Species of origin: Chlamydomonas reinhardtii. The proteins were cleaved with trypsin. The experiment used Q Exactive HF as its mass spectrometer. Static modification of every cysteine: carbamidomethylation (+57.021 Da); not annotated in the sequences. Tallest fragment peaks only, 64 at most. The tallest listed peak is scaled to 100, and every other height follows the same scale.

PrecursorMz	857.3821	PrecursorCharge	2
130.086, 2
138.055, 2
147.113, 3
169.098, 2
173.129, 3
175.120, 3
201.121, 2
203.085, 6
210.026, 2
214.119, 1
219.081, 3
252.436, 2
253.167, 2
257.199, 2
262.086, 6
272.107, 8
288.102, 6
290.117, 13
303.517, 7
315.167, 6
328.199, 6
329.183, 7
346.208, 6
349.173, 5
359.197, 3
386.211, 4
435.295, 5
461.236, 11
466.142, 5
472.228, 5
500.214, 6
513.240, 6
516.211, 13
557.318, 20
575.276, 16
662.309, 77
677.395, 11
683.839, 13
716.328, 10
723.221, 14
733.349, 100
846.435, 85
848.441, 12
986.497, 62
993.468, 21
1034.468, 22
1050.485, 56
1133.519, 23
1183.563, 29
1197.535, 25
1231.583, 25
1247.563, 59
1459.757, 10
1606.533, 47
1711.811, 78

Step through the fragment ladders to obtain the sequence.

The precursor appears at m/z 857.3821 with charge 2+; its neutral mass is 1712.750 Da.

y series, reading in from the C-terminus, initial value water plus a proton (19.018):
y1 147.113: +128.095 = K
y3 346.208: +199.095 = a gap that may be A + Q (this step gives no order)
y4 461.236: +115.028 = D
y5 575.276: +114.040 = N
y6 662.309: +87.033 = S
y7 733.349: +71.040 = A
y8 846.435: +113.086 = L/I
y9 993.468: +147.033 = M(+15.99)
y10 1050.485: +57.017 = G
y11 1197.535: +147.050 = M(+15.99)
End of the y ladder to MH+: 516.22 = a gap, left open

b ions, from the N-terminus, starting at a proton (1.007):
b2 203.085: +202.078 = a gap that may be A + M, or D + S, or T + T (this step gives no order)
b3 290.117: +87.032 = S

From b 290.117, y 1197.535 and the neutral mass: 227.11 = a gap that may be L/I + N, or Q + V (this step gives no order)

Putting the steps together: {202.078}S{227.11}M[Oxidation]GM[Oxidation]LASND{199.095}K. This is not a full sequence. Leu and Ile weigh the same, so both are written L.

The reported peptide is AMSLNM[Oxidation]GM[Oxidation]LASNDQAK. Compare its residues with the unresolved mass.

202.078 Da is AM, whose residues add up to 202.078.
227.11 Da is LN, whose residues add up to 227.127.
199.095 Da is QA, whose residues add up to 199.096.
Calculated mass 1712.753 Da; observed 1712.750 Da.

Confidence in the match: high
Labelled peaks:
- y1-NH3, 130.086
- y1, 147.113
- y2-NH3, 201.121
- b2, 203.085
- internal-MS, 219.081
- internal-NM[Oxidation], 262.086
- b3-H2O, 272.107
- b3, 290.117
- internal-SLN, 315.167
- y3-H2O, 328.199
- y3-NH3, 329.183
- y3, 346.208
- y4, 461.236
- internal-NM[Oxidation]GM[Oxidation], 466.142
- b5-NH3, 500.214
- y5, 575.276
- y6, 662.309
- y7-NH3, 716.328
- y7, 733.349
- y8, 846.435
- y10-CH4SO, 986.497
- y9, 993.468
- y10, 1050.485
- y11-CH4SO, 1133.519
- y11, 1197.535
- y12-CH4SO, 1247.563